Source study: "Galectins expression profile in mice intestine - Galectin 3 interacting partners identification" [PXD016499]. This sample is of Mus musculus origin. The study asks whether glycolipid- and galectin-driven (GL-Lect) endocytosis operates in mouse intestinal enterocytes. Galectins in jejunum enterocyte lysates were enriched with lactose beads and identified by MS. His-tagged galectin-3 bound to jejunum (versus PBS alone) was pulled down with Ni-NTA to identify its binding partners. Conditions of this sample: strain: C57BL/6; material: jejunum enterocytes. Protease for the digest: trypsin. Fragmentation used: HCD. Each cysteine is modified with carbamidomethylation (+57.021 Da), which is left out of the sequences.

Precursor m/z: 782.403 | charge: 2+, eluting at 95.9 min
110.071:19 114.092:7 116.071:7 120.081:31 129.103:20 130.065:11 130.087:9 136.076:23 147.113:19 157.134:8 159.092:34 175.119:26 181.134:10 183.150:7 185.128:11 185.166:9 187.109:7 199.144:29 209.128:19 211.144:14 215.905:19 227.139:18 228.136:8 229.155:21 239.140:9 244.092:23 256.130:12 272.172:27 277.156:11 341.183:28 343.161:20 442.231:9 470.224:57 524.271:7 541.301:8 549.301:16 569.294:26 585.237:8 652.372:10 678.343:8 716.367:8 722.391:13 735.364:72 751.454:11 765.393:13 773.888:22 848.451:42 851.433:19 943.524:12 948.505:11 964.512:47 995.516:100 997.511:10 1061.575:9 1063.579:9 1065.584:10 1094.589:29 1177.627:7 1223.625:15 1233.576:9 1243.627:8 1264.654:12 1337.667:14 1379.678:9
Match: (+42.01)-ALNEVFIGESLSSR (fairly high, 85%)
Calculated mass: 1562.7940 Da
Intensity explained: 54%
Cleavages seen: 9 of 13
From protein: NAD kinase 2, mitochondrial (Nadk2, Q8C5H8)
Protein positions: 262-275
Species: Mus musculus
Marked peaks: 995.52: y9; 735.36: y7; 470.22: b4; 848.45: y8; 120.08: immonium F; 199.14: a2; 1094.59: y10; 341.18: b3; 569.29: b5; 175.12: y1; 244.09: int. NE; 773.89: precursor-17^2; 343.16: int. NEV; 209.13: b2-18; 227.14: b2; 549.30: y5; 1223.63: y11; 1337.67: y12; 997.51: b9-18; 442.23: a4; 541.30: a5; 716.37: b6; 228.14: int. LN; 678.34: y6